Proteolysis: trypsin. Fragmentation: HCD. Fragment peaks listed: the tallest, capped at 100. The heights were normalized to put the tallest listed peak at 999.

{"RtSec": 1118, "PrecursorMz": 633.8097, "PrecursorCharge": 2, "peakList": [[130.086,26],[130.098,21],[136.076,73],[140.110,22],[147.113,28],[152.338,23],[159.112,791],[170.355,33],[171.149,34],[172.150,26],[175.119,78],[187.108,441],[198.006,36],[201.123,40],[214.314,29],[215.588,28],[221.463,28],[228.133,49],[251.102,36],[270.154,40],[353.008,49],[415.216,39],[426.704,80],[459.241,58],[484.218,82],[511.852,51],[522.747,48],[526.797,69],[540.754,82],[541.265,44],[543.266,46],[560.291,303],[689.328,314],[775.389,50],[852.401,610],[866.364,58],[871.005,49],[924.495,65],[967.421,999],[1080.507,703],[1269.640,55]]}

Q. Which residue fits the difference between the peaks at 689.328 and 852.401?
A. The residue matching the gap of 163.073 is tyrosine (Y), residue mass 163.063.

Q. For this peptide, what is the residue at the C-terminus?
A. Arginine (R)

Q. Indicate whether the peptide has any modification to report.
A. Affirmative: deamidation on Q6.

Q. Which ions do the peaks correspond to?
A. 136.076 -> immonium Y, 159.112 -> a2, 175.119 -> y1, 187.108 -> b2, 415.216 -> b4, 426.704 -> y6^2, 459.241 -> y3, 484.218 -> y7^2, 540.754 -> y8^2, 543.266 -> y4-NH3, 560.291 -> y4, 689.328 -> y5, 852.401 -> y6, 967.421 -> y7, 1080.507 -> y8

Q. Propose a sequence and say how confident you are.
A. SVIDYQ[Deamidated]THFR (confident, 99%)

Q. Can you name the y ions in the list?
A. y1, y3, y4, y5, y6, y7 and y8.

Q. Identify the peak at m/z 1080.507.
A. The ion y8 gives the peak at m/z 1080.507; it corresponds to the last 8 residues (IDYQTHFR), charge 1+.